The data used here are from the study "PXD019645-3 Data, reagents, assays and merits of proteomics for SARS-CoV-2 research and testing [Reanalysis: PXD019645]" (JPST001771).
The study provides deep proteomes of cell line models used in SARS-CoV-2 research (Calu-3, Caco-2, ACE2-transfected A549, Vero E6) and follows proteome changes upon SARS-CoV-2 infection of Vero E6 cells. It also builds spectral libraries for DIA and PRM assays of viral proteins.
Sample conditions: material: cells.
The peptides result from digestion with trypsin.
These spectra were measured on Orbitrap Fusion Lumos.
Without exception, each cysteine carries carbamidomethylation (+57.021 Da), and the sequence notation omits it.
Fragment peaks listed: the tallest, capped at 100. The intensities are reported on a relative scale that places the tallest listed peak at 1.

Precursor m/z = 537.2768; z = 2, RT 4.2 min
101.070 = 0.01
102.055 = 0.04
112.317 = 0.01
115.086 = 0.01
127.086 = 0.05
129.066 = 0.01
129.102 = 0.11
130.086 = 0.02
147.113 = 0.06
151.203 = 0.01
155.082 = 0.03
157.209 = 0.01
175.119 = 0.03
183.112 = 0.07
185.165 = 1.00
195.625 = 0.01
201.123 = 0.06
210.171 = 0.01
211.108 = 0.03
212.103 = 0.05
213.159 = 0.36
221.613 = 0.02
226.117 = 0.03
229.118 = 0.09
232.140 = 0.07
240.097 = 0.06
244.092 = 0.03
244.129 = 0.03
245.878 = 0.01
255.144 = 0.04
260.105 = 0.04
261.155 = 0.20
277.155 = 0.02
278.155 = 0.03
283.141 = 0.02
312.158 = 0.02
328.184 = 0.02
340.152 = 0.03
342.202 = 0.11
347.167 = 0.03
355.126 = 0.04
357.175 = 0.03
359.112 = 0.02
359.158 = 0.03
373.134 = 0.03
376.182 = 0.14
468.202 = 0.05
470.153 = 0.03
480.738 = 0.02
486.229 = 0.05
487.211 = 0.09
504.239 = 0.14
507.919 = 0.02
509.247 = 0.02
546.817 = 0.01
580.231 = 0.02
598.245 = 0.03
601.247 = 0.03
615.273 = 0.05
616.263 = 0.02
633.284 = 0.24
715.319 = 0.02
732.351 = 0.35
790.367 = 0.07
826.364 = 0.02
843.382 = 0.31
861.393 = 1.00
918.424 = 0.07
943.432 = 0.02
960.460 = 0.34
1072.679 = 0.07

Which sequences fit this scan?
1. IVEVEQDNK [99%]

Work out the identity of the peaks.
147.113,y1
261.155,y2
376.182,y3
504.239,y4
633.284,y5
732.351,y6
861.393,y7
960.460,y8
480.738,y8^2
213.159,b2
342.202,b3
129.102,y1-H2O
130.086,y1-NH3
244.129,y2-NH3
359.158,y3-NH3
486.229,y4-H2O
487.211,y4-NH3
615.273,y5-H2O
715.319,y6-NH3
843.382,y7-H2O
943.432,y8-NH3
185.165,a2
201.123,int VE-CO
211.108,int VE-H2O
229.118,int VE
244.092,int QD
328.184,int VEV
355.126,int EQD-H2O
357.175,int VEQ
373.134,int EQD
101.070,Imm-Q
102.055,Imm-E

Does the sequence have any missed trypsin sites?
Zero missed sites.

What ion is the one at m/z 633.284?
The peak at m/z 633.284 is the ion y5, which here means the last 5 residues (EQDNK), charge 1+.

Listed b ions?
b2 and b3.